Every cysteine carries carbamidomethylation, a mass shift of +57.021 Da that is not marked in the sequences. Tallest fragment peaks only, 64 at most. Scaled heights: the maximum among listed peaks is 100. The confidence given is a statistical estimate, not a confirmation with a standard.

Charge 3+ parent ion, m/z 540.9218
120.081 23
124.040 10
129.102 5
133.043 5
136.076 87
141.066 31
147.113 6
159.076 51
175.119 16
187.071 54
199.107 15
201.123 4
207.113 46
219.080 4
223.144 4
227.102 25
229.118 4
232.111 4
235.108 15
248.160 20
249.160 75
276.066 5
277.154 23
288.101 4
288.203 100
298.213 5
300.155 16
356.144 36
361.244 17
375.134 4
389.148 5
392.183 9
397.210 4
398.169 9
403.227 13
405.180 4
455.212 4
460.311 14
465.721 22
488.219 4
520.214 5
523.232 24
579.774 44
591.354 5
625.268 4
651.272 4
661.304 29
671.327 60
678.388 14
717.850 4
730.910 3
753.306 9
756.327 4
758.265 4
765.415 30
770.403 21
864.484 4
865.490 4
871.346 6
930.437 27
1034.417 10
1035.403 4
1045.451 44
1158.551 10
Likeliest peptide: GELYLDCVMHDLR
Match confidence: firm
Other contenders: none close
Mods: only the fixed ones | Matched intensity: 65% | Backbone bonds with an ion: 10 of 12 | Taxon: Homo sapiens | Residues whose order the peaks leave open: G1-E2, M9-H10
Peak identities:
ion	m/z
imm C(cam)	133.043
imm Y	136.076
a2	159.076
y1	175.119
b2	187.071
internal LD-CO	201.123
internal LD	229.118
internal LY-CO	249.160
internal DC	276.066
internal LY	277.154
y2	288.203
b3	300.155
internal DCV	375.134
internal LDC	389.148
internal YLD	392.183
y3	403.227
y7++	465.721
internal LDCV	488.219
y8++	523.232
y9++	579.774
y10++	661.304
y5	671.327
y11++	717.850
y6	770.403
y7	930.437
y8	1045.451
y9	1158.551

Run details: Taxon: Homo sapiens. Fragmentation: HCD.